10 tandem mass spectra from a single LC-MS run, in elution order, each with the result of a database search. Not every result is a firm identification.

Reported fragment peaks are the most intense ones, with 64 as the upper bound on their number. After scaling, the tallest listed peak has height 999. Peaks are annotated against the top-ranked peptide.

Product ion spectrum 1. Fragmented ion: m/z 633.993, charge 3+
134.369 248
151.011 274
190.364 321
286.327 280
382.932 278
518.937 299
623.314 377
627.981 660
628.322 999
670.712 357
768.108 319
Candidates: no reliable match

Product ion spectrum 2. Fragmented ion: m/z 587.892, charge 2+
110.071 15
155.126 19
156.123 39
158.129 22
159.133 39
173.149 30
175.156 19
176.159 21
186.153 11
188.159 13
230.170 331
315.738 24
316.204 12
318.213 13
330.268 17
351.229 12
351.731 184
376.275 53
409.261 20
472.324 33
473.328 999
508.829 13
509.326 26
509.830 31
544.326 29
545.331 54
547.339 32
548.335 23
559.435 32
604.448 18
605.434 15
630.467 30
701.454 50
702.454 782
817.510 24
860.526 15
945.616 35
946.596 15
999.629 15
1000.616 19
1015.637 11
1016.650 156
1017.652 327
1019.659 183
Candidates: no peptide assigned

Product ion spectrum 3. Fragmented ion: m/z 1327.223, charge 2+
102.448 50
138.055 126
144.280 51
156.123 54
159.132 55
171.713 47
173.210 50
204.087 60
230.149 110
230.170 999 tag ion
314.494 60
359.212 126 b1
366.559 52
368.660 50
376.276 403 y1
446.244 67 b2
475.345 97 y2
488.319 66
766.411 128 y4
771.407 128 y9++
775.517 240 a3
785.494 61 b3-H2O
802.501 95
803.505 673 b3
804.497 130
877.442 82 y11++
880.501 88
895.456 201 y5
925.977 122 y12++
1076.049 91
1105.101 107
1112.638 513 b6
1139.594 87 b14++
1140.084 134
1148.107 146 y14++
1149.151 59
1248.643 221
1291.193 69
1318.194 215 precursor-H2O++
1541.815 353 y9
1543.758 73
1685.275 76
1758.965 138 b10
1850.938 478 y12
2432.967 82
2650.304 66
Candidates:
#1 [TMT6plex]-ESK[TMT6plex]PPDSSK[TMT6plex]DEC[Carbamidomethyl]MVK[TMT6plex] [99%]
Mods: a TMT 6/10/11-plex tag on the N-terminus, a TMT 6/10/11-plex tag on K3, a TMT 6/10/11-plex tag on K9, carbamidomethylation on C12 and a TMT 6/10/11-plex tag on K15
Monoisotopic mass: 2652.4274 Da

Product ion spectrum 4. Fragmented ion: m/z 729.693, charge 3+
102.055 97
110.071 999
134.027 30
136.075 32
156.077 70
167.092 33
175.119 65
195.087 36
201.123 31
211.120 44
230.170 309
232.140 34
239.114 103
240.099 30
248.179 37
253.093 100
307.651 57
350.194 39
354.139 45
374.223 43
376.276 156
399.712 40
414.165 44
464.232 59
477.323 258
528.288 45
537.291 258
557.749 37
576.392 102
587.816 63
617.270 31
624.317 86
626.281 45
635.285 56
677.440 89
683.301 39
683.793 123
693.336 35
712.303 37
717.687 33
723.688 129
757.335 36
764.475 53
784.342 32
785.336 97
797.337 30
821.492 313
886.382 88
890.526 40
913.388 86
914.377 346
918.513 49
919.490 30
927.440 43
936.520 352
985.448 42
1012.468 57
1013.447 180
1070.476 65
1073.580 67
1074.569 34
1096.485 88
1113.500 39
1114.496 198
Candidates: unidentified

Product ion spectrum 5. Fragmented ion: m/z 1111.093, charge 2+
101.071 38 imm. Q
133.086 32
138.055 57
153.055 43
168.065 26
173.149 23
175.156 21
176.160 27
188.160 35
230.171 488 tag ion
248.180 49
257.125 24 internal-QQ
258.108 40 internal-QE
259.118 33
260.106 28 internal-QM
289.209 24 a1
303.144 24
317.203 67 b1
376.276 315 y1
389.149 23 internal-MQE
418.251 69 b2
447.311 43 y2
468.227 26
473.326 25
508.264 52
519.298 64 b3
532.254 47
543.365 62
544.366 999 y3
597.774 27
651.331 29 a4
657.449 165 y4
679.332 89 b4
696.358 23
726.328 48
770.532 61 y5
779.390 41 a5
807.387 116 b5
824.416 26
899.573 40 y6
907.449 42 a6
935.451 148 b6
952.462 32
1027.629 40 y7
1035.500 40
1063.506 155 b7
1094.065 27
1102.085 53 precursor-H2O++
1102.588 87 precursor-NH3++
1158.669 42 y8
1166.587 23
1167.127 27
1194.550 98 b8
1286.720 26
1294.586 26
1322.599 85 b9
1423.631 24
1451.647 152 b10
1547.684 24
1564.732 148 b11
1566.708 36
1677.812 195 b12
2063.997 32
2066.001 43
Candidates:
#1 [TMT6plex]-STTC[Carbamidomethyl]QQQMQELLPAK[TMT6plex] [99%]
Mods: a TMT 6/10/11-plex tag on the N-terminus, carbamidomethylation on C4 and a TMT 6/10/11-plex tag on K15
Monoisotopic mass: 2220.1648 Da

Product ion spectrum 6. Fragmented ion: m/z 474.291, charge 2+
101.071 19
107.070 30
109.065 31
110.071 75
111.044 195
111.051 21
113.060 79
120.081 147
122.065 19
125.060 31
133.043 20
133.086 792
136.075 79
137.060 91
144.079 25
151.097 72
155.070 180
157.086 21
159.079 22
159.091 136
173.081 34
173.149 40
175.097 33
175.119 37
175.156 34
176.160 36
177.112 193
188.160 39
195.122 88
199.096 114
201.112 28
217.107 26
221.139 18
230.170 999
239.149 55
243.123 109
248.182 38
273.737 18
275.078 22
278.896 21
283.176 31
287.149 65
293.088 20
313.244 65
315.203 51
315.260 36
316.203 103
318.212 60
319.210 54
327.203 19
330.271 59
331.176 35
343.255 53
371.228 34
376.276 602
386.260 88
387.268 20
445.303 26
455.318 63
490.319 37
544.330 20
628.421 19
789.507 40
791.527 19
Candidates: no reliable match

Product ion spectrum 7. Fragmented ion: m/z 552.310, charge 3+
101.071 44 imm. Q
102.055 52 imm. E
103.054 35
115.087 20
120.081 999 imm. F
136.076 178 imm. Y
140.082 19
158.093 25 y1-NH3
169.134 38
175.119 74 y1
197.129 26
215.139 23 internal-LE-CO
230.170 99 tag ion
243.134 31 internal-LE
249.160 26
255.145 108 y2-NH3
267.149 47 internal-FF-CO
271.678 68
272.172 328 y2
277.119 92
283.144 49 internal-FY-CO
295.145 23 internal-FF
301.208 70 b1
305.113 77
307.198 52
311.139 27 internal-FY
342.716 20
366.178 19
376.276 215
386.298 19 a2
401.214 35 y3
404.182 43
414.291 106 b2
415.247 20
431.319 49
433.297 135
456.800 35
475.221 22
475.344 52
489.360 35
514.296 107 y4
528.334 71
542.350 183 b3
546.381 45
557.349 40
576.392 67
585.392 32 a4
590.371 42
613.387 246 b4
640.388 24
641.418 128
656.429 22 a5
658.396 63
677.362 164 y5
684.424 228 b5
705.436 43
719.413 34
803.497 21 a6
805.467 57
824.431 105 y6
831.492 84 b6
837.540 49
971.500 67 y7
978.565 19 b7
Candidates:
#1 [TMT6plex]-AIQAAFFYLEPR [99%]
Mods: a TMT 6/10/11-plex tag on the N-terminus
Monoisotopic mass: 1653.9082 Da
Likely also present: [TMT6plex]-QGLLPVLESLK[TMT6plex], 3+, precursor 552.35. Ions: y1 (376.276); y2 (489.360); b3 (528.334); y3 (576.392); b4 (641.418); y4 (705.436); b6 (837.540)

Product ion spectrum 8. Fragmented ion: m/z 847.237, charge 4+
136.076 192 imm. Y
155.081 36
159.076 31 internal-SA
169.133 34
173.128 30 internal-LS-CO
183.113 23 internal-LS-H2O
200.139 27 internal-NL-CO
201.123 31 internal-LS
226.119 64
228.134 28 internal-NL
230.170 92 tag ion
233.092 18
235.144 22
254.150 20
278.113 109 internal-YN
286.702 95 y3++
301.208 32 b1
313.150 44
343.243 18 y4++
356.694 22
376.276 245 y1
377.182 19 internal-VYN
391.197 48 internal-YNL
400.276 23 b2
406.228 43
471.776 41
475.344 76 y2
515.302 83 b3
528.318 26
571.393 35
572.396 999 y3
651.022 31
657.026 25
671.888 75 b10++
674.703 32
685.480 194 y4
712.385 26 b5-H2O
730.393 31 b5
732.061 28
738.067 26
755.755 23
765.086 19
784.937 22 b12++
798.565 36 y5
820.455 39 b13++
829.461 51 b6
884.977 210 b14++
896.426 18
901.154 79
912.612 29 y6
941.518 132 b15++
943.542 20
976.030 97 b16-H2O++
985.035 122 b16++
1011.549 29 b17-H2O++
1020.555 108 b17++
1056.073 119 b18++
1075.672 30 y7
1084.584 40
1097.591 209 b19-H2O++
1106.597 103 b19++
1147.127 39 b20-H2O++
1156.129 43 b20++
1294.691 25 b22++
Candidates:
#1 [TMT6plex]-AVDQSVLLMRPEAELSAATVYNLLPVK[TMT6plex] [99%]
Mods: a TMT 6/10/11-plex tag on the N-terminus and a TMT 6/10/11-plex tag on K27
Monoisotopic mass: 3384.9096 Da

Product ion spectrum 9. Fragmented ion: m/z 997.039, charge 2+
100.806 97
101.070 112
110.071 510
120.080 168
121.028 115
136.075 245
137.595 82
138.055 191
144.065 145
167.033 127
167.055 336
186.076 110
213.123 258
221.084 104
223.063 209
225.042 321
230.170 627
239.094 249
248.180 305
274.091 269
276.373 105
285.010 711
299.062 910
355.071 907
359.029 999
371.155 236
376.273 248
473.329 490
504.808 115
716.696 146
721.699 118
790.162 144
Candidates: no confident match

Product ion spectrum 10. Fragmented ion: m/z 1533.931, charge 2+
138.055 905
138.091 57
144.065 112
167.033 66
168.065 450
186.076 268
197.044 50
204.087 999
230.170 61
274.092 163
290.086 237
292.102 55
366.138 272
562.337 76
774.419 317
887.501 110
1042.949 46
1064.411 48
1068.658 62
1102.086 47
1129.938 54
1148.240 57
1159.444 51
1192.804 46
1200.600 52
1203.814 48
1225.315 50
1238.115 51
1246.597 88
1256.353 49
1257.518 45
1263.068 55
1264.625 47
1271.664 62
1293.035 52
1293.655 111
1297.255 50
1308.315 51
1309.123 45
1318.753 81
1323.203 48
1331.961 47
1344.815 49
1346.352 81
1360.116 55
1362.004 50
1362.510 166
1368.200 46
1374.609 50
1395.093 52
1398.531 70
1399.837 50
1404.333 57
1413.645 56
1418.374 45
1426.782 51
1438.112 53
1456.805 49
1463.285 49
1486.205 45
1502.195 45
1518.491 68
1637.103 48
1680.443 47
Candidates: unassigned

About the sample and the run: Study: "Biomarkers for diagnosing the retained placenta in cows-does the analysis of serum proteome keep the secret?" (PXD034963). The analysed material came from Bos taurus. Sample conditions: material: serum; time: 12-24 h after calving; mixed groups: retained placenta and physiologic puerperium samples plus pooled internal standard. Proteolysis: trypsin. Instrument = Q Exactive.